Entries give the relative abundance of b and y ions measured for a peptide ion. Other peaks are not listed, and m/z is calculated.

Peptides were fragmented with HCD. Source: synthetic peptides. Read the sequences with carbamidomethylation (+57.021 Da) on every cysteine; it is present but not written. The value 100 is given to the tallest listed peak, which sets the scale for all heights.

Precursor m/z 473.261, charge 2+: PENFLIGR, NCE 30
175.119 [6%] [y1]
227.103 [39%] [b2]
232.140 [12%] [y2]
341.146 [18%] [b3]
345.224 [16%] [y3]
458.309 [25%] [y4]
488.214 [7%] [b4]
601.298 [4%] [b5]
605.377 [28%] [y5]
719.420 [100%] [y6]
848.462 [71%] [y7]

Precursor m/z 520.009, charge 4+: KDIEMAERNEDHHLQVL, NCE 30
132.102 [28%] [y1]
231.170 [9%] [y2]
244.129 [2%] [b2]
357.213 [1%] [b3]
486.256 [2%] [b4]
535.907 [20%] [b13^3]
573.602 [25%] [b14^3]
574.274 [12%] [y14^3]
608.785 [1%] [b10^2]
616.288 [100%] [b15^3]
617.296 [13%] [b5]
649.311 [17%] [b16^3]
650.311 [3%] [y16^3]
666.298 [9%] [b11^2]
734.828 [11%] [b12^2]
803.357 [8%] [b13^2]
859.899 [12%] [b14^2]
860.907 [4%] [y14^2]
923.929 [2%] [b15^2]

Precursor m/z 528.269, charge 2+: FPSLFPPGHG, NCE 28
213.098 [6%] [y2]
245.128 [21%] [b2]
306.150 [3%] [y6^2]
332.160 [8%] [b3]
367.172 [11%] [y4]
406.208 [1%] [y8^2]
445.245 [21%] [b4]
454.735 [71%] [y9^2]
464.225 [100%] [y5]
490.753 [10%] [b9^2]
592.313 [16%] [b5]
611.294 [41%] [y6]
689.366 [2%] [b6]
724.378 [8%] [y7]
811.410 [31%] [y8]
843.440 [6%] [b8]
908.462 [3%] [y9]

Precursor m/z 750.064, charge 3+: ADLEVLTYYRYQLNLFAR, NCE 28
175.119 [2%] [y1]
187.071 [7%] [b2]
300.155 [12%] [b3]
393.224 [1%] [y3]
429.198 [20%] [b4]
506.309 [1%] [y4]
528.266 [15%] [b5]
590.833 [5%] [y9^2]
620.352 [3%] [y5]
641.350 [4%] [b6]
672.365 [18%] [y10^2]
733.436 [3%] [y6]
742.398 [2%] [b7]
753.896 [26%] [y11^2]
804.420 [73%] [y12^2]
860.962 [100%] [y13^2]
910.496 [63%] [y14^2]
975.018 [37%] [y15^2]
1024.557 [3%] [y8]
1031.560 [10%] [y16^2]
1089.073 [2%] [y17^2]

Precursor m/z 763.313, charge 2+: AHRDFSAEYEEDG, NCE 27
191.066 [22%] [y2]
209.103 [13%] [b2]
320.109 [12%] [y3]
365.204 [7%] [b3]
393.188 [5%] [b7^2]
449.151 [6%] [y4]
457.709 [51%] [b8^2]
480.231 [6%] [b4]
539.241 [55%] [b9^2]
603.762 [84%] [b10^2]
612.215 [8%] [y5]
627.300 [11%] [b5]
668.284 [55%] [b11^2]
714.332 [9%] [b6]
725.797 [54%] [b12^2]
785.369 [31%] [b7]
914.411 [100%] [b8]
1077.475 [51%] [b9]
1206.517 [45%] [b10]
1317.523 [8%] [y11]
1335.560 [8%] [b11]

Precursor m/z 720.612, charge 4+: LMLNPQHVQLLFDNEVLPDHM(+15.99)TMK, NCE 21
245.132 [52%] [b2]
358.216 [10%] [b3]
438.191 [8%] [y7^2]
472.259 [10%] [b4]
531.282 [5%] [b9^2]
587.824 [5%] [b10^2]
644.366 [2%] [b11^2]
665.810 [2%] [y11^2]
723.324 [5%] [y12^2]
728.359 [5%] [y18^3]
775.413 [2%] [b13^2]
796.858 [12%] [y13^2]
803.396 [58%] [y20^3]
841.410 [40%] [y21^3]
853.400 [8%] [y14^2]
875.375 [12%] [y7]
879.105 [100%] [y22^3]
896.956 [5%] [b15^2]
909.942 [5%] [y15^2]
922.785 [12%] [y23^3]
946.490 [2%] [b16^2]
973.971 [2%] [y16^2]
988.459 [5%] [y8]

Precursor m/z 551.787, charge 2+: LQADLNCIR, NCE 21
175.119 [4%] [y1]
242.150 [57%] [b2]
288.203 [1%] [y2]
313.187 [11%] [b3]
428.214 [5%] [b4]
448.234 [4%] [y3]
495.245 [15%] [y8^2]
541.298 [5%] [b5]
562.277 [12%] [y4]
675.361 [11%] [y5]
790.388 [20%] [y6]
861.425 [100%] [y7]
989.483 [4%] [y8]

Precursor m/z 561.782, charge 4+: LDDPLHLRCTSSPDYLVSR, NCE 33
175.119 [21%] [y1]
229.118 [5%] [b2]
237.655 [5%] [y4^2]
262.151 [30%] [y2]
319.187 [2%] [y5^2]
344.145 [5%] [b3]
361.219 [100%] [y3]
425.227 [8%] [y7^2]
441.198 [2%] [b4]
474.303 [52%] [y4]
554.282 [2%] [b5]
611.306 [4%] [b10^2]
634.328 [2%] [y16^3]
637.367 [24%] [y5]
654.822 [7%] [b11^2]
691.341 [12%] [b6]
698.338 [19%] [b12^2]
752.394 [14%] [y6]
777.391 [3%] [y13^2]
804.378 [73%] [b14^2]
845.920 [5%] [y14^2]
849.446 [8%] [y7]
885.909 [13%] [b15^2]

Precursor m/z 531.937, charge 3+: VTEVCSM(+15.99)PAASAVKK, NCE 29
147.113 [7%] [y1]
201.123 [40%] [b2]
275.208 [10%] [y2]
330.166 [11%] [b3]
374.276 [5%] [y3]
386.240 [24%] [y8^2]
429.234 [5%] [b4]
445.313 [3%] [y4]
459.758 [3%] [y9^2]
503.273 [6%] [y10^2]
532.345 [13%] [y5]
583.289 [50%] [y11^2]
589.265 [3%] [b5]
603.382 [29%] [y6]
632.823 [41%] [y12^2]
674.420 [8%] [y7]
676.297 [4%] [b6]
697.344 [57%] [y13^2]
747.868 [56%] [y14^2]
771.472 [100%] [y8]
823.332 [8%] [b7]
918.508 [7%] [y9]
1005.540 [14%] [y10]
1165.570 [8%] [y11]
1264.639 [1%] [y12]